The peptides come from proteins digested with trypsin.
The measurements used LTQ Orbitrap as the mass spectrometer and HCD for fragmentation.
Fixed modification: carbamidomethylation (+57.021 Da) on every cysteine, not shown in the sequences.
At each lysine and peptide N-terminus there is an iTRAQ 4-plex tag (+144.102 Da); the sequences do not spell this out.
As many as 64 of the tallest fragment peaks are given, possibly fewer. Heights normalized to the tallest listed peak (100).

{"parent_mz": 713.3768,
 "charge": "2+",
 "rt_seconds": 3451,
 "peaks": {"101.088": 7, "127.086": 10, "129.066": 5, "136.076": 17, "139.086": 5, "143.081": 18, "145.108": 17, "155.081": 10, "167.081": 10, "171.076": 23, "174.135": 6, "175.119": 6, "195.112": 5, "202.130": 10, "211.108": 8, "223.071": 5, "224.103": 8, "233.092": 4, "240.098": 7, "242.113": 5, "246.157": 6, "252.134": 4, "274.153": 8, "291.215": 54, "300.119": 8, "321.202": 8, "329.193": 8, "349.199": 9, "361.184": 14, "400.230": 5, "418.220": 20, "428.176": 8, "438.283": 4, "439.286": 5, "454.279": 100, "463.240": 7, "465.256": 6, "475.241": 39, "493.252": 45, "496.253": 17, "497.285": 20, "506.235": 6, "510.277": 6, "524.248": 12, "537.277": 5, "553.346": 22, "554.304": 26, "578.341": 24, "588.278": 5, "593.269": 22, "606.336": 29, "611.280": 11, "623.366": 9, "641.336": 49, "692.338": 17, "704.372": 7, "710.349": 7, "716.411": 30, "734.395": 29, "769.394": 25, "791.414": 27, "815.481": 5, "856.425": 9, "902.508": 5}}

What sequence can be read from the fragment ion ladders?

For the precursor at m/z 713.3768 in charge state 2+, the neutral mass is 1424.739 Da.

y ions: C-terminus first, starting mass water plus a proton (19.018):
y1 291.215: +272.197 = K(+144.10)
y2 454.279: +163.064 = Y
y3 553.346: +99.067 = V
y4 716.411: +163.065 = Y
y5 815.481: +99.070 = V
y6 902.508: +87.027 = S
MH+ exceeds the last y ion by 523.24, corresponding to an unread stretch

Beginning at a proton (1.007), read the b ions from the N-terminus:
b1 274.153: +273.146 = E with the terminal +144.10
b2 361.184: +87.031 = S
b3 524.248: +163.064 = Y
b4 611.280: +87.032 = S
b5 710.349: +99.069 = V

So the match is ESYSVYVYK, and its mass works out to 1424.743 Da.

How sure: 99%
Marked peaks:
  291.215 y1 +K
  454.279 y2 +Y
  553.346 y3 +V
  716.411 y4 +Y
  815.481 y5 +V
  902.508 y6 +S
  274.153 b1 +E
  361.184 b2 +S
  524.248 b3 +Y
  611.280 b4 +S
  710.349 b5 +V
  506.235 b3-H2O
  593.269 b4-H2O
  692.338 b5-H2O
  246.157 a1
  496.253 a3
  704.372 precursor-H2O++
  136.076 imm. Y
  145.108 tag ion